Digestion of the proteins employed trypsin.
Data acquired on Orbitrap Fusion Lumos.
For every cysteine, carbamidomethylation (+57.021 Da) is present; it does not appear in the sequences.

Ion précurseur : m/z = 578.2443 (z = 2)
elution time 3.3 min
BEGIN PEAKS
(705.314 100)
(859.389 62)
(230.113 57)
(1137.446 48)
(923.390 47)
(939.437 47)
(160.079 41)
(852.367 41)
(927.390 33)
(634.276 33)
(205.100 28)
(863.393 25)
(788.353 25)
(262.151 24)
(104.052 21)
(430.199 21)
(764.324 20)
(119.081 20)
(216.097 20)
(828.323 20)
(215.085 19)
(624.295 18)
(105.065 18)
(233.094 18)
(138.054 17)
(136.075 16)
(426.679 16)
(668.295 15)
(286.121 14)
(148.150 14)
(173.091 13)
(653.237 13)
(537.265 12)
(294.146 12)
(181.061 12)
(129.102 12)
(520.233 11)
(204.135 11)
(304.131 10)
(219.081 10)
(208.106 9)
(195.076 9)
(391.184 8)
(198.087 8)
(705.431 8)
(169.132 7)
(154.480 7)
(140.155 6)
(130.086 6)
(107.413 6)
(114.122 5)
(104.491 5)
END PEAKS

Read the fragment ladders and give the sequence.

The precursor at m/z 578.2443 with charge 2+ has a neutral mass of 1154.474 Da.

y series from the C-terminal end, starting value H2O + H+ (19.018):
y2 262.151: +243.133 = a gap consistent with D + K, or R + S
y4 520.233: +258.082 = a mass that would fit E + E
y5 634.276: +114.043 = N
y6 705.314: +71.038 = A
y8 923.390: +218.076 = a gap consistent with A + M(+15.99), or M + S
Delta (MH+ - last y): 232.09 = a gap consistent with M + T

For the b series, read from the N-terminus and start from a proton (1.007):
b2 233.094: +232.087 = a gap consistent with M + T
b3 304.131: +71.037 = A

Given the precursor mass, the b ion at 304.131 and the y ion at 705.314 break bonds that are 147.04 apart: M(+15.99)

Together the steps give (232.087 Da)AM[Oxidation]AN(258.082 Da)(243.133 Da), with each open stretch written as its mass.

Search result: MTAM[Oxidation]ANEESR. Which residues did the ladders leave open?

Gap 232.087 -> MT (232.088)
Gap 258.082 -> EE (258.085)
Gap 243.133 -> SR (243.133)
The peptide's calculated mass is 1154.470 Da.

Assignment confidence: 0.99
Explained peaks:
104.052 → imm M
205.100 → a2+
215.085 → b2-H2O+
233.094 → b2+
262.151 → y2+
286.121 → b3-H2O+
304.131 → b3+
426.679 → y7++
520.233 → y4+
634.276 → y5+
705.314 → y6+
788.353 → y7-CH4SO+
859.389 → y8-CH4SO+
923.390 → y8+